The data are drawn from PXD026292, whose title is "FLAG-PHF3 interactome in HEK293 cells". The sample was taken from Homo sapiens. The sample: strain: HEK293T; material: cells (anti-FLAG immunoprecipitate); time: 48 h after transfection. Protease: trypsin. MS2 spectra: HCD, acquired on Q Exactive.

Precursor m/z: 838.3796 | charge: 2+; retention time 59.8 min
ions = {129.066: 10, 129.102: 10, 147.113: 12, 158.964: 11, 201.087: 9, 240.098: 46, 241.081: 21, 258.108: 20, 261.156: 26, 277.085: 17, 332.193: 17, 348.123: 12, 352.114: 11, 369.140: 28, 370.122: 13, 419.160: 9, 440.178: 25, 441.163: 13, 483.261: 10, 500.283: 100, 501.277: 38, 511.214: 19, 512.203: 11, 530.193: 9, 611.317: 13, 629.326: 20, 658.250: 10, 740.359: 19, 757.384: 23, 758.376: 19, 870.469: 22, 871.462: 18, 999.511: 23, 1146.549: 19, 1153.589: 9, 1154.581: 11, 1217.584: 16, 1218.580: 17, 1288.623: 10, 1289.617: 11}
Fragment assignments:
147.11,y1
261.16,y2
332.19,y3
500.28,y5
629.33,y6
757.38,y7
870.47,y8
999.51,y9
1146.55,y10
1217.58,y11
1288.62,y12
258.11,b2
129.10,y1-H2O
483.26,y5-NH3
611.32,y6-H2O
740.36,y7-NH3
1153.59,y11-CH4SO
240.10,b2-H2O
241.08,b2-NH3
369.14,b3-H2O
370.12,b3-NH3
440.18,b4-H2O
441.16,b4-NH3
511.21,b5-H2O
512.20,b5-NH3
658.25,b6-H2O
201.09,internal-EA
277.09,internal-M(+15.99)E
348.12,internal-AM(+15.99)E
419.16,internal-EAAM(+15.99)
1218.58,y11 isotope
1289.62,y12 isotope
ID: EQEAAM(+15.99)EIQEPAANK at M+1 [fairly high, 90%]
Calculated mass: 1673.7567 Da
Explained intensity: 83%
Backbone bonds with an ion: 12 of 14
Observed mass: 1674.745 Da (M+1 peak)
Order taken from the database: E1-Q2, P11-A12